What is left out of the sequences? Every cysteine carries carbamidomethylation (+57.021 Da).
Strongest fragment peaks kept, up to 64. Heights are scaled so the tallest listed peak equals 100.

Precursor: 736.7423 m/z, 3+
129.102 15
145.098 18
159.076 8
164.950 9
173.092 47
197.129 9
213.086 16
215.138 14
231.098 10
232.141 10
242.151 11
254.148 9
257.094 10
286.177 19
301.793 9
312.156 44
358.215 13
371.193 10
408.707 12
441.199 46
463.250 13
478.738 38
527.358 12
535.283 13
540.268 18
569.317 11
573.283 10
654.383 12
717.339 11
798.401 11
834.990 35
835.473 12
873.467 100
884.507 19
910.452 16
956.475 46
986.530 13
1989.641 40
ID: [Gln->pyro-Glu]-QVTEVLQELAKLPDVVASGTK - strong, 90%
Mods: cyclisation to pyroglutamate on the N-terminus | Chemical formula: C98H166N24O33 | Mass error: +0.1 ppm | Matched intensity: 41% | Cleavages seen: 6 of 20 | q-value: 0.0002 | Protein match: Glutaredoxin-3 (LOC113505840, A0A7E5WW12) | Protein positions: 36-56 | Observed mass: 2207.205 Da | Stretches of unproven order: Q1-T3, L6-E8, L9-L12, P13-V16, A17-K21
Assigned peaks: y1-H2O (129.102), b3 (312.156), int(LQE) (371.193), b4 (441.199), y5 (463.250), b5 (540.268), y16²⁺ (834.990), y9 (873.467), y17²⁺ (884.507), b8 (910.452)

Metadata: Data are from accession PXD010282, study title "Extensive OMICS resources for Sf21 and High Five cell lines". Organisms in this study: Spodoptera frugiperda and Trichoplusia ni. Recorded for this sample: strain: High Five; material: cells; extract: tryptic peptides, high pH reversed-phase prefractionated; method: MaxQuant Andromeda peak list, HCD FTMS. The digest was prepared with trypsin. Fragment m/z values are singly charged equivalents where a charge could be assigned, and as recorded otherwise.